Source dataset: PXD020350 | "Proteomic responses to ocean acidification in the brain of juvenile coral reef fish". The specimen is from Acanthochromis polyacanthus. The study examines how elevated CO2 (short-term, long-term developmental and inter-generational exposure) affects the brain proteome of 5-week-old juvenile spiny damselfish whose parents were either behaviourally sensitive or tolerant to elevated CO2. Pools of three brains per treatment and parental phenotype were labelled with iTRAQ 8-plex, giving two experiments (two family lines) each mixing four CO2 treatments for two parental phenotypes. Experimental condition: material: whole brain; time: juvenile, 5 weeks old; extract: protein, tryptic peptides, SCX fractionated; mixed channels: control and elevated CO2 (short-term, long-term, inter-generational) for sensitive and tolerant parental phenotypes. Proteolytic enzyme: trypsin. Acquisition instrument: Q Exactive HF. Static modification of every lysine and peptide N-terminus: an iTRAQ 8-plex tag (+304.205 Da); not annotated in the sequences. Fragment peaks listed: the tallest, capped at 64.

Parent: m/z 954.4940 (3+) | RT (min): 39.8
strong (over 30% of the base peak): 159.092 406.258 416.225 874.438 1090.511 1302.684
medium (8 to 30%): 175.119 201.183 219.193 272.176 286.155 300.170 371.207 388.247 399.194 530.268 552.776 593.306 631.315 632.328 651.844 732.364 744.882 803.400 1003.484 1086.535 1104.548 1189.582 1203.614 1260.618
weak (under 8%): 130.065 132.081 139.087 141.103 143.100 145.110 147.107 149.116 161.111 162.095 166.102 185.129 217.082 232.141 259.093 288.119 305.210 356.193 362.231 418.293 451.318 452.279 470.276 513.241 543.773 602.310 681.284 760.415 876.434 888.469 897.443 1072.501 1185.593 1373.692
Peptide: TPEQGADTVVWLAVSEAATTNPSGR - very high
Mods: only the fixed ones | Elemental formula: C116[13C]7H197N34[15N]O43 | Mass error: +3.2 ppm | Intensity explained: 72% | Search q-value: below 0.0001 | Protein: Dehydrogenase/reductase 12-like a (A0A3Q1EZH8) | Location: 255-279 | Order not shown by the fragments: P2-Q4, G5-A6, D7-T8, S15-E16, P22-S23
Peak assignments:
  175.119 y1
  232.141 y2
  416.225 y4
  530.268 y5
  631.315 y6
  732.364 y7
  803.400 y8
  874.438 y9
  1090.511 y11
  1189.582 y12
  1260.618 y13
  1373.692 y14
  406.258 b1
  760.415 b4
  888.469 b6
  1104.548 b8
  1203.614 b9
  1302.684 b10
  513.241 y5-NH3
  1072.501 y11-H2O
  1086.535 b8-H2O
  185.129 internal-LA
  217.082 internal-DT
  272.176 internal-WL-CO
  286.155 internal-VW
  288.119 internal-ADT
  300.170 internal-WL
  371.207 internal-WLA
  470.276 internal-VWLA
  159.092 immonium W
  305.210 intact tag